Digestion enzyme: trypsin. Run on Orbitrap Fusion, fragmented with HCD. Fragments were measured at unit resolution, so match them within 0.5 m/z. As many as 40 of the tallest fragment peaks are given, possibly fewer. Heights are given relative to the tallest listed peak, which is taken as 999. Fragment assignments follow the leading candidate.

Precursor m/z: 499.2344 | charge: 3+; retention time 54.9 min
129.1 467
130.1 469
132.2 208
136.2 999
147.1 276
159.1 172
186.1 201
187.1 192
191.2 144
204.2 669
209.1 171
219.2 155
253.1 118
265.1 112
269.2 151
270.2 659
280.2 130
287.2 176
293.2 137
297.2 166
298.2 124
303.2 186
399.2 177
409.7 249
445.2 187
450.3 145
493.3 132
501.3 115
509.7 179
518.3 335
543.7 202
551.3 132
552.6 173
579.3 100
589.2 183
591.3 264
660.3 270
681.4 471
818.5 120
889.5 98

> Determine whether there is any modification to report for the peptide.
No, nothing to report.

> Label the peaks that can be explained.
147.1 (y1+) | 204.2 (y2+) | 303.2 (y3+) | 681.4 (y7+) | 818.5 (y8+) | 409.7 (y8++) | 889.5 (y9+) | 445.2 (y9++) | 591.3 (y11++) | 129.1 (y1-H2O+) | 130.1 (y1-NH3+) | 186.1 (y2-H2O+) | 589.2 (b4-H2O+) | 660.3 (b5-H2O+) | 399.2 (b6-H2O++) | 287.2 (a2+) | 450.3 (a3+) | 579.3 (a4+) | 297.2 (b2-H2O+ or y9+++) | 518.3 (y6+ or b8++) | 493.3 (prec-H2O+++) | 136.2 (immonium Y) | 159.1 (immonium W)

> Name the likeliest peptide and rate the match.
QWYEAHYGSAVGK [firm]